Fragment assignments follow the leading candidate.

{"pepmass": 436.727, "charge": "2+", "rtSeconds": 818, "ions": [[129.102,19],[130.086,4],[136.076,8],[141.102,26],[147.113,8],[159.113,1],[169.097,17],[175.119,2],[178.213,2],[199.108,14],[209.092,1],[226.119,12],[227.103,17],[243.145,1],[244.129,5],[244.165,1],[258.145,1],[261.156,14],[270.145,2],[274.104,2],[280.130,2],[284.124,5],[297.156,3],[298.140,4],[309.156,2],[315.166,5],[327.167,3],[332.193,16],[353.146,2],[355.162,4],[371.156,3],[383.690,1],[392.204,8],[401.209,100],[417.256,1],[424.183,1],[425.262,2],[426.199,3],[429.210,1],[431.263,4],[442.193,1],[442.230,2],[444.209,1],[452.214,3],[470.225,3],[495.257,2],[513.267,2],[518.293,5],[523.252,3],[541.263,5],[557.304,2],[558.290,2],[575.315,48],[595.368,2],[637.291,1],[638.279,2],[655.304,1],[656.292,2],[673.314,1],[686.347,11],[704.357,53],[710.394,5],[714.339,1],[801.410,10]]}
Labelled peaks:
y1 +K	147.113
y2 +N	261.156
y3 +A	332.193
y4 +V	431.263
y5 +S	518.293
y6 +G	575.315
y7 +E	704.357
y8 +P	801.410
y8 2+	401.209
b2 +AP	169.097
b3 +E	298.140
b4 +G	355.162
b5 +S	442.193
b6 +V	541.263
y1-H2O	129.102
y1-NH3	130.086
y2-H2O	243.145
y2-NH3	244.129
y3-NH3	315.166
y6-H2O	557.304
y6-NH3	558.290
y7-H2O	686.347
y8-H2O 2+	392.204
b3-H2O	280.130
b5-H2O	424.183
b6-H2O	523.252
a2	141.102
a3	270.145
a4	327.167
a6	513.267
internal PE-CO	199.108
internal PE-H2O	209.092
internal PE	227.103
internal SVA	258.145
internal EGS	274.104
internal PEG	284.124
internal PEGS	371.156
internal PEGSV	470.225
Putative peptide: APEGSVANK (0.99)
Molecular formula: C36H61N11O14
Intensity explained: 87%
Bond coverage: 8 of 8
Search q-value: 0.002
Specificity: one end was not made by the enzyme
Stretches of unproven order: none

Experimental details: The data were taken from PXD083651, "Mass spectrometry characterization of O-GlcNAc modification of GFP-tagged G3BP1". Organisms in this study: Homo sapiens and Rattus norvegicus. Experimental condition: strain: H9c2; material: cardiomyoblast cells, GFP-Trap eluate gel band; genotype: overexpression of human EGFP-G3BP1 (adenovirus); dose: MOI 50; time: 24 h after transduction; medium: DMEM with 10% fetal bovine serum; extract: GFP-Trap pull-down, in-gel trypsin digest; fraction: gel bands a-b (~79 kDa doublet). Enzyme used for proteolysis: trypsin. Setup: Orbitrap Fusion Lumos, HCD.